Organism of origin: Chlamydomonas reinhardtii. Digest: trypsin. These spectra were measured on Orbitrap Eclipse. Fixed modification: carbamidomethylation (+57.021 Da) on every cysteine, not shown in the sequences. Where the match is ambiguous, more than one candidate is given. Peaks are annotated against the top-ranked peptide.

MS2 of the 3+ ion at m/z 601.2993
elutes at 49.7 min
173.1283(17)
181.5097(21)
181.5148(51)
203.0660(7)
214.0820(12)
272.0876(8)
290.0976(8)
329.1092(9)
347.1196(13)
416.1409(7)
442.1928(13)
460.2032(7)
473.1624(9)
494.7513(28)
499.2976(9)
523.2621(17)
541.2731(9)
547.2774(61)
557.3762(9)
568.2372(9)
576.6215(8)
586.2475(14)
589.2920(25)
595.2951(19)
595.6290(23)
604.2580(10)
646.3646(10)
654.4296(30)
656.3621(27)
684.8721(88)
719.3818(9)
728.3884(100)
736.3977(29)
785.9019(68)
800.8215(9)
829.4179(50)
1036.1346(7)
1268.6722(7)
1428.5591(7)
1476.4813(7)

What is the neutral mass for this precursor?
By the relation M = (m/z − 1.00728) × 3, M is 1800.876 Da.

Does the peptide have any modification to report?
The answer is no.

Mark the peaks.
523.26 is y4; 494.75 is y8^2+; 656.36 is y11^2+ +LPL; 684.87 is y12^2+ +G; 728.39 is y13^2+ +S; 785.90 is y14^2+ +D; 829.42 is y15^2+ +S; 347.12 is b4; 604.26 is b7 +SGL; 719.38 is y13-18^2+; 214.08 is b3-18; 329.11 is b4-18; 416.14 is b5-18; 473.16 is b6-18; 586.25 is b7-18; 595.30 is precursor-18^3+; 595.63 is precursor-17^3+; 203.07 is int(SD); 272.09 is int(SSD-18); 290.10 is int(SSD)

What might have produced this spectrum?
1. GSSDSGLPLPRPDFNSR, confident

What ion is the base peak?
Assignment for m/z 728.3884: y13^2+, i.e. the last 13 residues (SGLPLPRPDFNSR), charge 2+.

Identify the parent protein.
Kinesin motor domain-containing protein (CHLRE_10g463026v5, A0A2K3DC11), residues 1696 to 1712.

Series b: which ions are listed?
b4 and b7.

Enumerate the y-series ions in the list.
y4, y8, y11, y12, y13, y14 and y15.